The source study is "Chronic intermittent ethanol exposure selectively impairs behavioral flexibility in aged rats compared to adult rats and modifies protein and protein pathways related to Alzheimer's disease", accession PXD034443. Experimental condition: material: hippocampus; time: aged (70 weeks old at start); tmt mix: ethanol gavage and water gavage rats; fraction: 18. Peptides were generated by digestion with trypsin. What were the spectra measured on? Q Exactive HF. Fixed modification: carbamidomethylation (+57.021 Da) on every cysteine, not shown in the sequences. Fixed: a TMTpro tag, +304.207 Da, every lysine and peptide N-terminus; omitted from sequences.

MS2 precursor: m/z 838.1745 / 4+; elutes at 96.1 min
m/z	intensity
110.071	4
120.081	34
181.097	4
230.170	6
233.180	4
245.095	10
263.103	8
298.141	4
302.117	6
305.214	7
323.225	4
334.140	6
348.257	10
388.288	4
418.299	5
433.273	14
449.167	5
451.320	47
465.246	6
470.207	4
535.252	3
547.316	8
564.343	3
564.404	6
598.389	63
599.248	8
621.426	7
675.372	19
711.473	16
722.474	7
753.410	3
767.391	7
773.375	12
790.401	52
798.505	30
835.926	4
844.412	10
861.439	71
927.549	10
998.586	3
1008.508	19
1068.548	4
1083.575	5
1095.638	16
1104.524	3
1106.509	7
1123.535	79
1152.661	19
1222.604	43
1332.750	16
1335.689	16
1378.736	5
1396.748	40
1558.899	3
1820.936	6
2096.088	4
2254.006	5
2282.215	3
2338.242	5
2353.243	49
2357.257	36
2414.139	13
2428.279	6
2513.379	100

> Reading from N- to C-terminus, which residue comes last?
It is lysine (K).

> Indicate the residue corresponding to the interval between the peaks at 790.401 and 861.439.
Observed 71.038, residue mass 71.037, matched to alanine (A).

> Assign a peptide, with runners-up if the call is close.
1. QNQDAFDVIITDSSDPM[+15.9949]GPAESLFK, high

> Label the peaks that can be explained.
451.320 (y(1)); 598.389 (y(2)); 711.473 (y(3)); 798.505 (y(4)); 927.549 (y(5)); 998.586 (y(6)); 1095.638 (y(7)); 1152.661 (y(8)); 1396.748 (y(10)); 433.273 (b(1)); 547.316 (b(2)); 675.372 (b(3)); 790.401 (b(4)); 861.439 (b(5)); 1008.508 (b(6)); 1123.535 (b(7)); 1222.604 (b(8)); 1335.689 (b(9)); 1332.750 (y(10)-CH4SO); 1378.736 (y(10)-H2O); 773.375 (b(4)-NH3); 844.412 (b(5)-NH3); 1106.509 (b(7)-NH3); 245.095 (internal-PM[+15.9949]); 263.103 (internal-FD); 298.141 (internal-PAE); 302.117 (internal-PM[+15.9949]G); 334.140 (internal-DAF); 449.167 (internal-DAFD); 470.207 (internal-PM[+15.9949]GPA); 599.248 (internal-PM[+15.9949]GPAE); 120.081 (imm(F)); 305.214 (whole tag)